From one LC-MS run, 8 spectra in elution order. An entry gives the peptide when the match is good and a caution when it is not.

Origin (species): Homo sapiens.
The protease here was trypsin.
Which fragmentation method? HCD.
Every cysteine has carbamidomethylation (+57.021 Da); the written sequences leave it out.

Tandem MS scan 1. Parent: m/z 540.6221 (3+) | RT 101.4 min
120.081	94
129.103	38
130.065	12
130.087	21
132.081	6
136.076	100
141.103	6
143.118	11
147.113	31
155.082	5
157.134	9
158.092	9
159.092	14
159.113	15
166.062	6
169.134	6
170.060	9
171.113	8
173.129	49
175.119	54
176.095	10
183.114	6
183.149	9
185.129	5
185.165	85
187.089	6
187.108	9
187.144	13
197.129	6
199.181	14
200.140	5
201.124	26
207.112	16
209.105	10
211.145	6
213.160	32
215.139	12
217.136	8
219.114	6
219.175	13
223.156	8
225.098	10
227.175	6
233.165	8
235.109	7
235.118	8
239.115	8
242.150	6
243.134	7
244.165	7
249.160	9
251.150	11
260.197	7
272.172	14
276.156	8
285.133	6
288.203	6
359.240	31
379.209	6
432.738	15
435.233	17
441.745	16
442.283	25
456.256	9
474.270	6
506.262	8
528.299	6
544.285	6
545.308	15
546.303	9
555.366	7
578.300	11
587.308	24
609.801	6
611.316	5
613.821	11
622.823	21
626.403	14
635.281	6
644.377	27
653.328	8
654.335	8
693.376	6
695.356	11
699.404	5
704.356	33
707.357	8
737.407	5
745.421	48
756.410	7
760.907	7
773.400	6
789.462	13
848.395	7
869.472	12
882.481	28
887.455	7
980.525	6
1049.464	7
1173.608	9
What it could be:
  VLYASGFHTVADLAR 99%
Formula: C74H114N20O21
Fragment ions: 120.08 [F immonium], 136.08 [Y immonium], 143.12 [internal VA-CO], 157.13 [internal LA-CO], 158.09 [y1-NH3], 171.11 [internal VA], 173.13 [internal TV-CO], 175.12 [y1], 183.11 [internal TV-H2O], 185.13 [internal LA], 185.17 [a2], 201.12 [internal TV], 207.11 [internal YA-CO], 213.16 [b2], 235.11 [internal YA], 239.12 [internal HT], 359.24 [y3], 432.74 [y8-H2O++], 441.75 [y8++], 456.26 [y4-H2O], 474.27 [y4], 545.31 [y5], 578.30 [y11-H2O++], 587.31 [y11++], 613.82 [y12-H2O++], 622.82 [y12++], 644.38 [y6], 695.36 [y13-H2O++], 704.36 [y13++], 745.42 [y7], 760.91 [y14++], 882.48 [y8], 1173.61 [y11]

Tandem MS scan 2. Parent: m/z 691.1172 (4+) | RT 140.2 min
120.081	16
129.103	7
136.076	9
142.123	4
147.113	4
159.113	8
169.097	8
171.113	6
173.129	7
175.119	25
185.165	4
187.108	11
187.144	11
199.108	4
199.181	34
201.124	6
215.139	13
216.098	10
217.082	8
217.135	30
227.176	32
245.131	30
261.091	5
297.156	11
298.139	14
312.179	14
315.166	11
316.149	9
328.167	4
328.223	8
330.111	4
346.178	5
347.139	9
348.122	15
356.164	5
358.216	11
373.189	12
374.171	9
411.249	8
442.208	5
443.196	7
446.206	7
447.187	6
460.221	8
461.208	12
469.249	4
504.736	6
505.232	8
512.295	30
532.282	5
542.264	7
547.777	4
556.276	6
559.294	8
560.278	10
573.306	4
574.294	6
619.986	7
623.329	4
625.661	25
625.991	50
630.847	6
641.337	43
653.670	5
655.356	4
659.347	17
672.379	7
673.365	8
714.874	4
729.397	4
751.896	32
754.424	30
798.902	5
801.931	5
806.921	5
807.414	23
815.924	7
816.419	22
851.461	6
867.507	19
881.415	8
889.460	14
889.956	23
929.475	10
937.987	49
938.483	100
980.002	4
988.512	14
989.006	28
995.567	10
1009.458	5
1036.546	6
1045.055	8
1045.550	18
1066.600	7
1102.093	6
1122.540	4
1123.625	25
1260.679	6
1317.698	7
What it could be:
  VSQMLILTPFQ[+0.9840]GQGHGAQLLETVHR 85%
  VSQMLILTPFQGQGHGAQLLETVHR selected as M+1 10%
Formula: C122H197N35O36S
Fragment ions, taking the likeliest candidate: 120.08 [F immonium], 159.11 [a2], 169.10 [b2-H2O], 171.11 [internal TP-CO], 173.13 [internal TV-CO], 175.12 [y1], 187.11 [b2], 187.14 [internal LT-CO], 199.11 [internal TP], 199.18 [internal LI-CO], 201.12 [internal TV], 215.14 [internal LT], 216.10 [internal SQ], 227.18 [internal LI], 245.13 [internal ML], 297.16 [b3-H2O], 298.14 [b3-NH3], 312.18 [y2], 315.17 [b3], 328.17 [internal TPF-H2O], 328.22 [internal ILT], 346.18 [internal TPF], 347.14 [internal SQM], 358.22 [internal MLI], 373.19 [internal QML], 374.17 [internal PFQ[+0.9840]], 411.25 [y3], 446.21 [b4], 460.22 [internal SQML], 512.30 [y4], 542.26 [b5-NH3], 559.29 [b5], 623.33 [y5-H2O], 625.99 [y17+++], 630.85 [y11++], 641.34 [y5], 655.36 [b6-NH3], 672.38 [b6], 714.87 [y13-NH3++], 751.90 [y14++], 754.42 [y6], 807.41 [y15-H2O++], 816.42 [y15++], 867.51 [y7], 889.96 [y16++], 929.48 [y17-H2O++], 938.48 [y17++], 980.00 [y18-H2O++], 989.01 [y18++], 995.57 [y8], 1036.55 [y19-H2O++], 1045.55 [y19++], 1066.60 [y9], 1102.09 [y20++], 1123.63 [y10], 1260.68 [y11], 1317.70 [y12]

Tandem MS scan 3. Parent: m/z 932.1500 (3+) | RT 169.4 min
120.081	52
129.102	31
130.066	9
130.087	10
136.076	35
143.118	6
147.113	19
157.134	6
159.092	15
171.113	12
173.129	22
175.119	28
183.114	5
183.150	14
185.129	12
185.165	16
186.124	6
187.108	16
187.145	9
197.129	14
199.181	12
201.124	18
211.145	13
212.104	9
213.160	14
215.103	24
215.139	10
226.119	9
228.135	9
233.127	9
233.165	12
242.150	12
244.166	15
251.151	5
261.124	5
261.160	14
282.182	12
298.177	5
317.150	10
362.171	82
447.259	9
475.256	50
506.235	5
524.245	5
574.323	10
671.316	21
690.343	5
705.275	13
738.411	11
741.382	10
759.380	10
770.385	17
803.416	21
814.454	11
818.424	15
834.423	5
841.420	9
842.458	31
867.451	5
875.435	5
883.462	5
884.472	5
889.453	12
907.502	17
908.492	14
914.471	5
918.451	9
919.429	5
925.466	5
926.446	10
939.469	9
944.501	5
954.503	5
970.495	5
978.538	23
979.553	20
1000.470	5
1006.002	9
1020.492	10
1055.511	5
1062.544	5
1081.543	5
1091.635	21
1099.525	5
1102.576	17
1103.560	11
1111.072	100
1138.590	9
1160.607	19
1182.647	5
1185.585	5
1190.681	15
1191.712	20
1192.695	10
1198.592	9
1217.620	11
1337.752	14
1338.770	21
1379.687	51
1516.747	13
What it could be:
  DVFLVPLAYFLHPQVHDQHYVTR 99%
Formula: C133H192N34O33
Fragment ions: 120.08 [F immonium], 136.08 [Y immonium], 175.12 [y1], 187.11 [a2], 215.10 [b2], 282.18 [internal PLA], 362.17 [b3], 447.26 [a4], 475.26 [b4], 574.32 [b5], 690.34 [y11++], 803.42 [y6], 918.45 [y7], 1006.00 [y16++], 1055.51 [y8], 1062.54 [y17++], 1111.07 [y18++], 1160.61 [y19++], 1379.69 [y11], 1516.75 [y12]

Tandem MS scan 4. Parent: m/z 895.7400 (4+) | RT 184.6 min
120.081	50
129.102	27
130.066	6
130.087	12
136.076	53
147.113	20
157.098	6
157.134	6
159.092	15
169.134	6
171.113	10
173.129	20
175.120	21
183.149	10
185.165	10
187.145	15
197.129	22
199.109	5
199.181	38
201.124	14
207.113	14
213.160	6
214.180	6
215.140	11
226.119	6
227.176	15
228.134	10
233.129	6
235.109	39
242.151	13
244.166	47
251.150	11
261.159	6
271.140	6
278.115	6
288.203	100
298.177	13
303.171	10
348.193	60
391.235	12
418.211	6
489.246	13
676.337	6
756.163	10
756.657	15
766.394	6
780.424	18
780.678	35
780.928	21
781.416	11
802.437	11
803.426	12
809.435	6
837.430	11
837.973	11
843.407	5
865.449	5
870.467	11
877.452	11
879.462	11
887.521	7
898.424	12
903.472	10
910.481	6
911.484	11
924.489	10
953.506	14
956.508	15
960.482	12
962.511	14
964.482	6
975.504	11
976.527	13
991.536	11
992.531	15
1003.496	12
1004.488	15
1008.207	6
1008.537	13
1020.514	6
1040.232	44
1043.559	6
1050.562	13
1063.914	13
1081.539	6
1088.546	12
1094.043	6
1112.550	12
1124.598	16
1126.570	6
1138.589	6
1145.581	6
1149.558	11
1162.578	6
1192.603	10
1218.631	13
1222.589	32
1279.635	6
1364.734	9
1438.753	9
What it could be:
  YALLPHLYTLFHQAHVAGETVARPLFLEFPK selected as M+1 80%
  YALLPHLYTLFHQ[+0.9840]AHVAGETVARPLFLEFPK 10%
Fragment ions, taking the likeliest candidate: 120.08 [F immonium], 129.10 [y1-H2O], 130.09 [y1-NH3], 136.08 [Y immonium], 147.11 [y1], 207.11 [a2], 228.13 [internal VAG], 235.11 [b2], 244.17 [y2], 348.19 [b3], 391.24 [y3], 780.42 [y6], 802.44 [y14++], 837.97 [y15++], 903.47 [b15++], 924.49 [y24+++], 953.51 [b8-H2O], 991.54 [y18++], 1008.54 [b18-NH3++], 1040.23 [y27+++]

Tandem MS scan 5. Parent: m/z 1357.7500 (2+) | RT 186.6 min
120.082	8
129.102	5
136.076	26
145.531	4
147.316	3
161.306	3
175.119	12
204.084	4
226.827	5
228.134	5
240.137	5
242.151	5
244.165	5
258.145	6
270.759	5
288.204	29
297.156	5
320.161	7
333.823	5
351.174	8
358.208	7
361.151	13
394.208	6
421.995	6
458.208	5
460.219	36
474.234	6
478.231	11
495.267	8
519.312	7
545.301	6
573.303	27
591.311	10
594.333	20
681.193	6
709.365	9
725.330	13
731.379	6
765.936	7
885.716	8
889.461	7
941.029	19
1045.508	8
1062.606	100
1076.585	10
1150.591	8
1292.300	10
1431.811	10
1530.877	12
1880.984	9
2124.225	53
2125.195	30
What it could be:
  GYGTVIPPQASLVFHVLLIDVHNPK 90%
Formula: C128H200N32O33
Fragment ions: 120.08 [F immonium], 129.10 [y1-H2O], 136.08 [Y immonium], 240.14 [internal GTV-H2O], 244.17 [y2], 258.15 [internal GTV], 297.16 [internal PQA], 358.21 [y3], 361.15 [b4-H2O], 394.21 [internal PPQA], 460.22 [b5-H2O], 478.23 [b5], 495.27 [y4], 573.30 [b6-H2O], 591.31 [b6], 594.33 [y5], 709.37 [y6], 765.94 [y13++], 1062.61 [y19++], 1431.81 [y12], 1530.88 [y13], 2124.23 [y19]

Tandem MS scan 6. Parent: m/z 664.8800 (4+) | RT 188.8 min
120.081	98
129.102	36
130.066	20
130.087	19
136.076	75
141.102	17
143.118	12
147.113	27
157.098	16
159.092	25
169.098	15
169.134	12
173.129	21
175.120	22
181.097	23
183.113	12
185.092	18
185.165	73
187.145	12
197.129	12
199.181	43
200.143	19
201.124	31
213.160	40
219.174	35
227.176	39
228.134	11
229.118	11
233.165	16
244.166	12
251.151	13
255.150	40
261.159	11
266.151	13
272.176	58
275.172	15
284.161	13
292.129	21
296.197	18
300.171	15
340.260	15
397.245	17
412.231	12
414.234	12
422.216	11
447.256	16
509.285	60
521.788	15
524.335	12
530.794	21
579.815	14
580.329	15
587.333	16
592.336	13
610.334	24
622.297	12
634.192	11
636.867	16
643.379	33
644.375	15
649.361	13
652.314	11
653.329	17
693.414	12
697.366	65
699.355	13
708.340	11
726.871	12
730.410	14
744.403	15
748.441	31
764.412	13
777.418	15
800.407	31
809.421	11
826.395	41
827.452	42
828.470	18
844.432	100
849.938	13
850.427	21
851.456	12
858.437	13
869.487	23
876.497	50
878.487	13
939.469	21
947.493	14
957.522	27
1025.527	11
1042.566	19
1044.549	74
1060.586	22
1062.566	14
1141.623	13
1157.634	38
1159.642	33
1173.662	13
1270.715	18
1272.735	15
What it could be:
  VLIEHGVQPSVIILLSLFSTPHGAK selected as M+1 90%
Formula: C124H203N31O33
Fragment ions: 120.08 [F immonium], 129.10 [y1-H2O], 130.09 [y1-NH3], 147.11 [y1], 157.10 [internal GV], 185.09 [internal PS], 185.17 [a2], 199.18 [internal LI-CO], 201.12 [y2-NH3], 213.16 [b2], 227.18 [internal LI], 228.13 [internal VQ], 233.17 [internal LF-CO], 261.16 [internal LF], 266.15 [internal PSV-H2O], 275.17 [y3], 284.16 [internal PSV], 340.26 [internal IIL], 397.25 [internal PSVI], 412.23 [y4], 422.22 [internal HGVQ], 509.29 [y5], 521.79 [b10-H2O++], 530.79 [b10++], 580.33 [b11++], 610.33 [y6], 636.87 [b12++], 649.36 [b6], 693.41 [b13++], 697.37 [y7], 748.44 [b7], 844.43 [y8], 876.50 [b8], 957.52 [y9], 1042.57 [b10-H2O], 1044.55 [y10], 1060.59 [b10], 1157.63 [y11], 1159.64 [b11], 1270.72 [y12], 1272.74 [b12]

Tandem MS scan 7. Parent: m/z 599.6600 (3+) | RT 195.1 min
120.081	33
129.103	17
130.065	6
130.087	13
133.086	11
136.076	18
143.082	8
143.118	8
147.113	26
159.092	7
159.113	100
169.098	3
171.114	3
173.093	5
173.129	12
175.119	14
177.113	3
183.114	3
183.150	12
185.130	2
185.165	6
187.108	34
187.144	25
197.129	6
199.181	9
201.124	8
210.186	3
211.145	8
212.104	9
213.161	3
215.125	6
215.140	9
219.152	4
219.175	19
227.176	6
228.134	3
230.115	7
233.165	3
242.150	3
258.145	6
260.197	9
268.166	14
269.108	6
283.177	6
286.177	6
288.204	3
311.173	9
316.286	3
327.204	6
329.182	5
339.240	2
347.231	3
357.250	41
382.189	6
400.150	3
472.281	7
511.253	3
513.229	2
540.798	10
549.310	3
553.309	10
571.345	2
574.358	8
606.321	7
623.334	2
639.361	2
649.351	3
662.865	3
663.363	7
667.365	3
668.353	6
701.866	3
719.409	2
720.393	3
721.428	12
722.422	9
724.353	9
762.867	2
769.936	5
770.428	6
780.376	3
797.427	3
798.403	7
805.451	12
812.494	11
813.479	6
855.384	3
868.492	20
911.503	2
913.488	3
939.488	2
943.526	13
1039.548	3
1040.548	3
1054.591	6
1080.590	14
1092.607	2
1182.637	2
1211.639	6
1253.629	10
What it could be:
  SVATLLMHMLQVDPLK selected as M+1 90%
Formula: C80H138N20O22S2
Fragment ions: 129.10 [y1-H2O], 130.09 [y1-NH3], 147.11 [y1], 159.11 [a2], 169.10 [b2-H2O], 187.11 [b2], 258.15 [b3], 260.20 [y2], 286.18 [y5++], 339.24 [y3-H2O], 357.25 [y3], 382.19 [internal LMH], 400.15 [internal MHM], 472.28 [b5], 513.23 [internal LMHM], 540.80 [y9++], 571.35 [y5], 606.32 [y10++], 662.87 [b12++], 663.36 [b12++ isotope], 719.41 [y12++], 769.94 [y13++], 805.45 [y14++], 812.49 [y7], 943.53 [y8], 1080.59 [y9], 1211.64 [y10]

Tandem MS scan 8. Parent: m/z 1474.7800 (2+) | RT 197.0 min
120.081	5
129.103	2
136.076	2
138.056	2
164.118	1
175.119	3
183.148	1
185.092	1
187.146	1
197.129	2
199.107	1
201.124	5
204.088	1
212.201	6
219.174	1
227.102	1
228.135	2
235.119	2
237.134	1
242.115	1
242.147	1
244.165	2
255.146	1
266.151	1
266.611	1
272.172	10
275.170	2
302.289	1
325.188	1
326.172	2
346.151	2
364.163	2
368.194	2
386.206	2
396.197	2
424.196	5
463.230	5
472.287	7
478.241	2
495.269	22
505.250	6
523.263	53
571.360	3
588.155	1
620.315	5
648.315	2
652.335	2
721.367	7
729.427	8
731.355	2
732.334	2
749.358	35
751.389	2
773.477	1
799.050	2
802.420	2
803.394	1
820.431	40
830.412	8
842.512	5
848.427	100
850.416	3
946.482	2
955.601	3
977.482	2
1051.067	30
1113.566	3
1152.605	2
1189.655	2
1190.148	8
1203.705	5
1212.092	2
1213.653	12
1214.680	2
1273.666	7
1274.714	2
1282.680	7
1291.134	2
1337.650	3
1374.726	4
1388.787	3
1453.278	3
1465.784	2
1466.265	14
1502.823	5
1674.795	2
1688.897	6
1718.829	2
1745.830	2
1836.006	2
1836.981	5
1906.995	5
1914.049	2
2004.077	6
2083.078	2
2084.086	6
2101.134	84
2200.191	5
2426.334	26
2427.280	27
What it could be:
  VTGQHPEVPPAFWNNAFTLLSAVSLPR 99%
Formula: C137H206N36O37
Fragment ions: 120.08 [F immonium], 175.12 [y1], 197.13 [internal VP], 199.11 [internal PE-CO], 201.12 [b2], 227.10 [internal PE], 235.12 [internal HP], 255.15 [y2-NH3], 266.15 [internal PPA], 272.17 [y2], 326.17 [internal PEV], 346.15 [internal HPE-H2O], 364.16 [internal HPE], 368.19 [b4-H2O], 386.21 [b4], 424.20 [internal TGQH], 463.23 [internal HPEV], 472.29 [y4], 495.27 [a5], 505.25 [b5-H2O], 523.26 [b5], 571.36 [y5], 620.32 [b6], 721.37 [a7], 729.43 [y7], 731.36 [b7-H2O], 732.33 [b7-NH3], 749.36 [b7], 820.43 [a8], 830.41 [b8-H2O], 842.51 [y8], 848.43 [b8], 955.60 [y9], 1051.07 [y19++], 1113.57 [b11], 1203.71 [y11], 1213.65 [y22++], 1273.67 [b24-H2O++], 1374.73 [y25++], 1388.79 [y13], 1465.78 [precursor-H2O++], 1466.27 [precursor-NH3++], 1502.82 [y14], 1674.80 [b15], 1688.90 [y15], 1745.83 [b16], 1836.01 [y16], 1907.00 [y17], 2004.08 [y18], 2083.08 [y19-H2O], 2084.09 [y19-NH3], 2101.13 [y19], 2200.19 [y20], 2426.33 [y22]